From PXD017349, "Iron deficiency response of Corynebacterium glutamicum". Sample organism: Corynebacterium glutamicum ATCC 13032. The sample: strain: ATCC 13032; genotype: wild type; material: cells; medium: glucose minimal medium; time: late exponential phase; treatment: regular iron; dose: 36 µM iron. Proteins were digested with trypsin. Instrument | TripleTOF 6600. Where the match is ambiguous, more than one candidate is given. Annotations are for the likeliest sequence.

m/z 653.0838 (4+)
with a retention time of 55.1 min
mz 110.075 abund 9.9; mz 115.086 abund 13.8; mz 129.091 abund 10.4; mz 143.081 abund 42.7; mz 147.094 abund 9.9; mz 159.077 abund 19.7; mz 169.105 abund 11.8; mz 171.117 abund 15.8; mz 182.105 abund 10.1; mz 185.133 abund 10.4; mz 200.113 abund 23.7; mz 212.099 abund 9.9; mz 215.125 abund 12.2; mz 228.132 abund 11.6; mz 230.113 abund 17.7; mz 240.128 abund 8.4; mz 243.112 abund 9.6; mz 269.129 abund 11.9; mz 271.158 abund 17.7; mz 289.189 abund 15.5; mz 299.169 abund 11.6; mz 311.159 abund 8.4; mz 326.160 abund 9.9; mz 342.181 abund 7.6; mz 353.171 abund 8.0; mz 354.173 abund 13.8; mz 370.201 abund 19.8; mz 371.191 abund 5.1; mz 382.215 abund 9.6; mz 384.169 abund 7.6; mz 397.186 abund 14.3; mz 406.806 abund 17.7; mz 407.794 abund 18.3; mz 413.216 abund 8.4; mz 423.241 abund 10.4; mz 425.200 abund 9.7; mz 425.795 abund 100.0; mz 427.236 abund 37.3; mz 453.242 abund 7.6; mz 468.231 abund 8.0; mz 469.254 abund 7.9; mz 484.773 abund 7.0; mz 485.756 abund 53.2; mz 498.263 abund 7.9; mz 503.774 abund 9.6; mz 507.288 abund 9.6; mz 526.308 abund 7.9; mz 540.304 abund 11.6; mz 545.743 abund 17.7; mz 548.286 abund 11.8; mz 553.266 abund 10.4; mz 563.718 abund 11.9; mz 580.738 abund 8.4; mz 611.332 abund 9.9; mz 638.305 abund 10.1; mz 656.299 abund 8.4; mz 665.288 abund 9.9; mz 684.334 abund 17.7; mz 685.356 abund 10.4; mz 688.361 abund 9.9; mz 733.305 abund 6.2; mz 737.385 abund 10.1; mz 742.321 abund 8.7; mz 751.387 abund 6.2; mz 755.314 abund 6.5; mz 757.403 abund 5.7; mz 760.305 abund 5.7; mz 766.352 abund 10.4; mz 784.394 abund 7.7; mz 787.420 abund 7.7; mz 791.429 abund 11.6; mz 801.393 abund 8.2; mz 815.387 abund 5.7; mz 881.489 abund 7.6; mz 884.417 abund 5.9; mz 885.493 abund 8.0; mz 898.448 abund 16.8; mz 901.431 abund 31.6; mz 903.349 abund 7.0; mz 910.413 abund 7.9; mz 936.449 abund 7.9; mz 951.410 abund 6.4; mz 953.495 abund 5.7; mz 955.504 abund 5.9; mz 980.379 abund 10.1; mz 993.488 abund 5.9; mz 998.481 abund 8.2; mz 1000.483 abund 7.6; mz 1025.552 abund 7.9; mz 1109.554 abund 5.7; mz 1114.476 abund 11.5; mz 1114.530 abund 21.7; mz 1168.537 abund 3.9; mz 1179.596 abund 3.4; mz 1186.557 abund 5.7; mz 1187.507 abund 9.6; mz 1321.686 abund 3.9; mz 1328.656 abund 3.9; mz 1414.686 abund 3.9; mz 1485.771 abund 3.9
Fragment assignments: y3 +AAK = 289.189 | y5 +MQ = 548.286 | y6 +H = 685.356 | y8 +DT = 901.431 | y9 +V = 1000.483 | y10 +N = 1114.530 | y14 = 1414.686 | b2 +AA = 143.081 | b7 = 540.304 | b14 = 1025.552 | y11-NH3 = 1168.537 | y16-NH3++ = 784.394 | y22-NH3++ = 998.481 | b6-H2O = 423.241 | a2 = 115.086
Proposed peptides:
1. AAAVGAVGAGTGAAVATGAANVDTHMQAAK (90%)
Intensity explained: 17%; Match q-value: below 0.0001; Protein match: Cell wall synthesis protein Wag31 (Cgl2150, Q8NNN8); Protein positions: 158-187; Protein's organism: Corynebacterium glutamicum; Measured neutral mass: 2608.306 Da